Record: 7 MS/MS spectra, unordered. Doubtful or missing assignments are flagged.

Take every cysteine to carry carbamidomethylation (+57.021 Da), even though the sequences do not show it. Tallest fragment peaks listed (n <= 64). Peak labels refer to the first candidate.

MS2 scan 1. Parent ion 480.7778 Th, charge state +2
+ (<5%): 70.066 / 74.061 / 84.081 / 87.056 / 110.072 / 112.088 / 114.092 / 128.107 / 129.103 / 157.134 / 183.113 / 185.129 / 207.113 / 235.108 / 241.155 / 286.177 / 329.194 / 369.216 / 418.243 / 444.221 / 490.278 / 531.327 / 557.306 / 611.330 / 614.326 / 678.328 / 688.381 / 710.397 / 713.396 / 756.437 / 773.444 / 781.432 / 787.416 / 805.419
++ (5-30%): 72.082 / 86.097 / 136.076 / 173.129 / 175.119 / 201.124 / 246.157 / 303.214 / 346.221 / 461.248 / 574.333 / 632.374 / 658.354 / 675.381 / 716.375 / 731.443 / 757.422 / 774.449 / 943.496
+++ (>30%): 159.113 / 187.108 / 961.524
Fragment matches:
175.119: y1 +R
346.221: y2 +K[Carbamyl]
461.248: y3 +D
574.333: y4 +L
675.381: y5 +T
774.449: y6 +V
187.108: b2 +SV
286.177: b3 +V
329.194: y2-NH3
444.221: y3-NH3
557.306: y4-NH3
658.354: y5-NH3
756.437: y6-H2O
757.422: y6-NH3
369.216: b4-H2O
159.113: a2
173.129: internal-VT-CO
183.113: internal-VT-H2O
201.124: internal-VT
72.082: immonium V
74.061: immonium T
86.097: immonium L/I
112.088: immonium R-NH3
ID: SVVTLDK[Carbamyl]R
Estimated probability: 90%
Modified residues: carbamylation on K7
Molecular formula: C40H73N13O14
Monoisotopic mass: 959.5400 Da
Species: Enterobacter cloacae

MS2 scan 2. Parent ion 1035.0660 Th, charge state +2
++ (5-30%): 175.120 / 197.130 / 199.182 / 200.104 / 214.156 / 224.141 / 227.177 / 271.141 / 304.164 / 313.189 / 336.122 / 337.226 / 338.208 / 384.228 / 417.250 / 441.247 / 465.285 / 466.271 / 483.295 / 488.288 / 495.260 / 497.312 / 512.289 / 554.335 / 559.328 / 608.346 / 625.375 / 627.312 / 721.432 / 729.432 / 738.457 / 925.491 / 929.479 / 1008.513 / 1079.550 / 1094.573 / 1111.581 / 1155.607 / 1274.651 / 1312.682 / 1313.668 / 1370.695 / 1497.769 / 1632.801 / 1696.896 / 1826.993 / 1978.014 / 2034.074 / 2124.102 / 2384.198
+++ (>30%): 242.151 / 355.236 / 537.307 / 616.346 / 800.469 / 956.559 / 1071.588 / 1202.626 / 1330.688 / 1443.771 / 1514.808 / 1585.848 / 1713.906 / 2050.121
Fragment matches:
175.120: y1 +R
304.164: y2 +E
417.250: y3 +L
488.288: y4 +A
559.328: y5 +A
616.346: y6 +G
729.432: y7 +L
800.469: y8 +A
956.559: y10 +GV
1071.588: y11 +D
1202.626: y12 +M
1330.688: y13 +Q
1443.771: y14 +L
1514.808: y15 +A
1585.848: y16 +A
1713.906: y17 +Q
1826.993: y18 +I
242.151: b2 +QL
355.236: b3 +I
483.295: b4 +Q
554.335: b5 +A
625.375: b6 +A
738.457: b7 +L
1312.682: y13-H2O
1313.668: y13-NH3
1696.896: y17-NH3
224.141: b2-H2O
337.226: b3-H2O
338.208: b3-NH3
465.285: b4-H2O
466.271: b4-NH3
537.307: b5-NH3
608.346: b6-NH3
721.432: b7-NH3
1094.573: b10-H2O
214.156: a2
199.182: internal-LI-CO
200.104: internal-QA
227.177: internal-LI
271.141: internal-QAA
313.189: internal-IQA
384.228: internal-IQAA
ID: QLIQAALQMDGVALGAALER isolated at M+1
Estimated probability: 99%
Modified residues: none
Molecular formula: C89H154N26O28S
Monoisotopic mass: 2067.1147 Da

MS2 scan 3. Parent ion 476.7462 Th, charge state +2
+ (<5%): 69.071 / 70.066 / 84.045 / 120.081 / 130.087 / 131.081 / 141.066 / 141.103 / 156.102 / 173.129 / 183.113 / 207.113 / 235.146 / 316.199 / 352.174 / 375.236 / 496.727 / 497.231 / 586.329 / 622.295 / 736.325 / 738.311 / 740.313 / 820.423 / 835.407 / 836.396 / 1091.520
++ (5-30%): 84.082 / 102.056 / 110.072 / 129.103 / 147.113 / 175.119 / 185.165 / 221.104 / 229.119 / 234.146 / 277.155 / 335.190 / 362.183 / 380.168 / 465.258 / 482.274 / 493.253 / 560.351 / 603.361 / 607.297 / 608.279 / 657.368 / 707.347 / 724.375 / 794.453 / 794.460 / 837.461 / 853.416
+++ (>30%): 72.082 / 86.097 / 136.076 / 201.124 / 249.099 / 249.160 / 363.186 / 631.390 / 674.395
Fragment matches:
482.274: y4
724.375: y7 +GGQ
853.416: y8 +E
229.119: b2 +VE
608.279: b6
835.407: b8 +LN
707.347: y7-NH3
836.396: y8-NH3
201.124: a2
380.168: internal-GGQH
493.253: internal-QHLN
72.082: immonium V
84.045: immonium E-H2O
86.097: immonium L/I
102.056: immonium E
110.072: immonium H
ID: VEGGQHLNV
Estimated probability: 75%
Close rivals: other (confidence 25%)

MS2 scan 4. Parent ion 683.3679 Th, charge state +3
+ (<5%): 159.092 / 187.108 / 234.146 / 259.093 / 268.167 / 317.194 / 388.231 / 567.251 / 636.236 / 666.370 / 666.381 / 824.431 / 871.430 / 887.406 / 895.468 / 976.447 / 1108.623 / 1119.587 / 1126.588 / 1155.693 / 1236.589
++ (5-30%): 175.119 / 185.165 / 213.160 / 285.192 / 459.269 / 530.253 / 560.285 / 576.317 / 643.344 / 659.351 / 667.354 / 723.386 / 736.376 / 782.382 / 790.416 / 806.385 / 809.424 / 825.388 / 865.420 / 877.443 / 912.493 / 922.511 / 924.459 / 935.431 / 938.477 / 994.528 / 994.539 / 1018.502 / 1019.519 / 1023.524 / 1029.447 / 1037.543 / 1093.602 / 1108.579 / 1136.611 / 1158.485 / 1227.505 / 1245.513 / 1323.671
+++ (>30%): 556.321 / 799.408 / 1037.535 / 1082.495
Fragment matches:
175.119: y1 +R
317.194: y3 +AA
388.231: y4 +A
459.269: y5 +A
556.321: y6 +P
799.408: y8 +DQ
912.493: y9 +I
1126.588: y11 +DV
213.160: b2 +VI
809.424: b8
922.511: b9 +I
1037.535: b10 +D
1136.611: b11 +V
667.354: y7-NH3
782.382: y8-NH3
895.468: y9-NH3
994.528: y10-NH3
1108.579: y11-H2O
1119.587: b11-NH3
185.165: a2
ID: VISK[Carbamyl]HGSGIDVIDQPAAAAR
Estimated probability: 90%
Modified residues: carbamylation on K4
Molecular formula: C87H146N28O29
Monoisotopic mass: 2047.0811 Da
Species: Enterobacter cloacae

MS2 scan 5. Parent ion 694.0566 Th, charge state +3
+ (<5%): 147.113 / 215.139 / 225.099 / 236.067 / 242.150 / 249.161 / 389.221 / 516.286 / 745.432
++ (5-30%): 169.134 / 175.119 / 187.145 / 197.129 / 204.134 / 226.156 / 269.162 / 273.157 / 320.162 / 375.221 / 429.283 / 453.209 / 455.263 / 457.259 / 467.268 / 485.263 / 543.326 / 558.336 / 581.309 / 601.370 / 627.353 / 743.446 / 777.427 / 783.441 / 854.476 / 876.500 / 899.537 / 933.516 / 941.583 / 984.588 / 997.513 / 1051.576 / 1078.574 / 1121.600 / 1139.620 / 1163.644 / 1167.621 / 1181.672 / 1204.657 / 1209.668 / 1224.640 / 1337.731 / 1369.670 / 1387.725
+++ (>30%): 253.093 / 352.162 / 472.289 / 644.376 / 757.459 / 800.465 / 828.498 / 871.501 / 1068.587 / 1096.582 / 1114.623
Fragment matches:
147.113: y1 +K
204.134: y2 +G
472.289: y4 +PK[Carbamyl]
543.326: y5 +A
644.376: y6 +T
743.446: y7 +V
800.465: y8 +G
871.501: y9 +A
984.588: y10 +I
253.093: b2 +DH
352.162: b3 +V
453.209: b4 +T
581.309: b5 +K
777.427: b7 +PV
389.221: b7++
876.500: b8 +V
933.516: b9 +G
467.268: b9++
1096.582: b10 +Y
1209.668: b11 +I
1337.731: b13 +AG
455.263: y4-NH3
627.353: y6-NH3
783.441: y8-NH3
854.476: y9-NH3
1078.574: b10-H2O
225.099: a2
1068.587: a10
1181.672: a11
169.134: internal-PV-CO
197.129: internal-PV
226.156: internal-KP
242.150: internal-IAG
269.162: internal-PK[Carbamyl]
320.162: internal-VGY
516.286: internal-PVVGY
ID: DHVTKPVVGYIAGVTAPK[Carbamyl]GK
Estimated probability: 90%
Modified residues: carbamylation on K18
Molecular formula: C94H154N26O27
Monoisotopic mass: 2079.1477 Da
Species: Enterobacter cloacae

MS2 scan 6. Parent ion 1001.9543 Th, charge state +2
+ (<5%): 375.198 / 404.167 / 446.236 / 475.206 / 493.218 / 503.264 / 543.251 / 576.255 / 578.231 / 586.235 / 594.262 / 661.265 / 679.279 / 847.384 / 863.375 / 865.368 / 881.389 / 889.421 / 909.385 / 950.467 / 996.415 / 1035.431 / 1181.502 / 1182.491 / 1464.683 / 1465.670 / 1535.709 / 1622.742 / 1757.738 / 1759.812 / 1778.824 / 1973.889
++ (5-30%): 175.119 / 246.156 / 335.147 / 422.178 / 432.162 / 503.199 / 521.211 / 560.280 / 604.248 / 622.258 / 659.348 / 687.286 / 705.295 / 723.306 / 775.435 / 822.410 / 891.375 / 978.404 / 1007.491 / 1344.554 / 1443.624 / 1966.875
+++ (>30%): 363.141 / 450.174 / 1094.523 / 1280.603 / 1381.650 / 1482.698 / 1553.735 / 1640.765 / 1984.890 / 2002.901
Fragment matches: no ion series assigned
ID: no peptide assigned

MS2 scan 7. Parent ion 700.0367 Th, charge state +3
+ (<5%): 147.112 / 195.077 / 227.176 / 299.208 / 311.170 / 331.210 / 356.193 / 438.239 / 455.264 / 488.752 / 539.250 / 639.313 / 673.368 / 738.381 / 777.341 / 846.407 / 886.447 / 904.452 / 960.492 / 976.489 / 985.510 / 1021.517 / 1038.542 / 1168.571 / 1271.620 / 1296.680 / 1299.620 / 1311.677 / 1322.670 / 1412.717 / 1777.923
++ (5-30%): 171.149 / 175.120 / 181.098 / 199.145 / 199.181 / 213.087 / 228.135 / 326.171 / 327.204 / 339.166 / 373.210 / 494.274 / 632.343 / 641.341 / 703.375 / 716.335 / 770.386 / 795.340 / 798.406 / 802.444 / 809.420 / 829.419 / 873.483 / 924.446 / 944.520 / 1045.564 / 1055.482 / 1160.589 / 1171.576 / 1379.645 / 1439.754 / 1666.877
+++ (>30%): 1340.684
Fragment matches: no ion series assigned
ID: not identified

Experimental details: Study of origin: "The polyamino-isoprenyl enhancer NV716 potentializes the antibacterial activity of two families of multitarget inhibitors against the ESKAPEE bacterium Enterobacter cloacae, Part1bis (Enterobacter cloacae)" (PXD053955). Origin (species): Enterobacter cloacae. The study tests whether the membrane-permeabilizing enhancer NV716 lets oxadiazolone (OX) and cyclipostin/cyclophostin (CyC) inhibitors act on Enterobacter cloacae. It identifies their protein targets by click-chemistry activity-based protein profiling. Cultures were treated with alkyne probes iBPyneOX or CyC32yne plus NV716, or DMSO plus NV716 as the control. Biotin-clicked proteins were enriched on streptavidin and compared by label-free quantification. Proteins were cut into peptides with trypsin. MS instrument: Q Exactive Plus. Processing: isotope clusters collapsed and converted to charge 1; other peaks left as measured.